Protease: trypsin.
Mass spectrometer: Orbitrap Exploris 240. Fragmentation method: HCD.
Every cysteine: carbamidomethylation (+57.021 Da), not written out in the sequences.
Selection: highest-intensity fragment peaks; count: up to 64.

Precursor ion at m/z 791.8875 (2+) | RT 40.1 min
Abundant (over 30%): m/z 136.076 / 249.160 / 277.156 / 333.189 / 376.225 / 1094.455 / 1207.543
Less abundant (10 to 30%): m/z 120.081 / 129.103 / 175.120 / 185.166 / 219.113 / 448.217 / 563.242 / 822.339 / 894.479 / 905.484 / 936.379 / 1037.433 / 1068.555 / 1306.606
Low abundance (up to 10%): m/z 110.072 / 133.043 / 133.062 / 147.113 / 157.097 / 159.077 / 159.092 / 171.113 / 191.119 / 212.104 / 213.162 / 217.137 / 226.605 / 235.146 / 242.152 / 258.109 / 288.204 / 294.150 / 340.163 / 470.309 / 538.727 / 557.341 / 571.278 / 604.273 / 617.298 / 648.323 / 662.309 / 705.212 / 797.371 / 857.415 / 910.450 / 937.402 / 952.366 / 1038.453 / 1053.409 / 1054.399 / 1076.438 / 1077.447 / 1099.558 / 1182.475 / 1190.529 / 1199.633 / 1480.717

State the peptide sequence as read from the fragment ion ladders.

With m/z 791.8875 and charge 2+, the precursor has a neutral mass of 1581.760 Da.

y-ion ladder, read starting at the C-terminus, from H2O plus a proton (19.018):
y1 175.120: +156.102 = R
y3 333.189: +158.069 = a gap, perhaps A + S, or G + T
y4 448.217: +115.028 = possibly D
y5 563.242: +115.025 = D
y6 662.309: +99.067 = V
y7 822.339: +160.030 = C(+57.02)
y8 936.379: +114.040 = N
y9 1037.433: +101.054 = T
y10 1094.455: +57.022 = G
y11 1207.543: +113.088 = L/I
y12 1306.606: +99.063 = V
Mass difference, last y ion to MH+: 276.16 = a gap, perhaps L/I + Y

With a proton (1.007) as the starting point, the b ladder from the N-terminus reads:
b2 277.156: +276.149 = a gap, perhaps L/I + Y
b3 376.225: +99.069 = V

These steps get as far as <gap 276.149>VLGTNCVD<gap 115.028><gap 158.069>R, leaving the gaps open. L is written for L/I.

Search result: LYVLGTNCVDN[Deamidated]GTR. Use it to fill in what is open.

- LY: calculated 276.147, observed 276.149
- N[Deamidated]: calculated 115.027, observed 115.028
- GT: calculated 158.069, observed 158.069
The whole peptide comes to 1581.746 Da, against 1581.760 measured.

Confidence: 99%
Ion assignments:
| m/z | ion |
|---|---|
| 277.156 | b2 |
| 249.160 | a2 |
| 1094.455 | y10 |
| 333.189 | y3 |
| 136.076 | imm(Y) |
| 376.225 | b3 |
| 1207.543 | y11 |
| 448.217 | y4 |
| 175.120 | y1 |
| 936.379 | y8 |
| 185.166 | VL-CO internal |
| 1037.433 | y9 |
| 1306.606 | y12 |
| 822.339 | y7 |
| 563.242 | y5 |
| 133.043 | imm(C(cam)) |
| 1077.447 | y10-H2O isotope |
| 1076.438 | y10-H2O |
| 662.309 | y6 |
| 604.273 | y11++ |
| 171.113 | LG internal |
| 538.727 | y10-H2O++ |
| 213.162 | VL internal |
| 159.077 | GT internal |
| 1190.529 | y11-NH3 |